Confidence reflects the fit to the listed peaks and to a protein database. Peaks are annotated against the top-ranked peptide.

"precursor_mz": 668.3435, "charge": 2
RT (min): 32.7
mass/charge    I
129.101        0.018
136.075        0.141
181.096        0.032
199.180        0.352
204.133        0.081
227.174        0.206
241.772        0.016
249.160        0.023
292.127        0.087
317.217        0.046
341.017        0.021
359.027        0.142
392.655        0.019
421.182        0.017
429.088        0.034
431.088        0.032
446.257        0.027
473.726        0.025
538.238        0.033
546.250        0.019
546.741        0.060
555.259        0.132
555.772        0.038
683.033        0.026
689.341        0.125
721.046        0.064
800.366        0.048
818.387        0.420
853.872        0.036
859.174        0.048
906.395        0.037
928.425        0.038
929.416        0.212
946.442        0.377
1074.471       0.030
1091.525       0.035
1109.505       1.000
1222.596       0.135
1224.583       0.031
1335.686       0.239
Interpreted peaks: 129.10 -> y1-H2O, 136.08 -> imm. Y, 199.18 -> a2, 204.13 -> y2, 227.17 -> b2, 292.13 -> int YQ, 317.22 -> y3, 446.26 -> y4, 473.73 -> y8 2+, 546.25 -> y9-H2O 2+, 546.74 -> y9-NH3 2+, 555.26 -> y9 2+, 689.34 -> y6, 818.39 -> y7, 928.43 -> y8-H2O, 929.42 -> y8-NH3, 946.44 -> y8, 1109.51 -> y9, 1222.60 -> y10
Match: LLYQENEELGK, probability 99%
Molecular formula: C59H94N14O21
Precursor mass error: +0.5 ppm
Explained intensity: 78%
Backbone bonds with an ion: 8 of 10
Organism: Drosophila melanogaster
Precursor neutral mass: 1334.672 Da
Stretches of unproven order: N6-E7, G10-K11

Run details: The sample material stems from Drosophila melanogaster. Sample details: strain: S2 cells; material: nuclear extract; extract: immunoprecipitation eluate. Proteolysis: trypsin. Acquisition instrument: Orbitrap Fusion Lumos.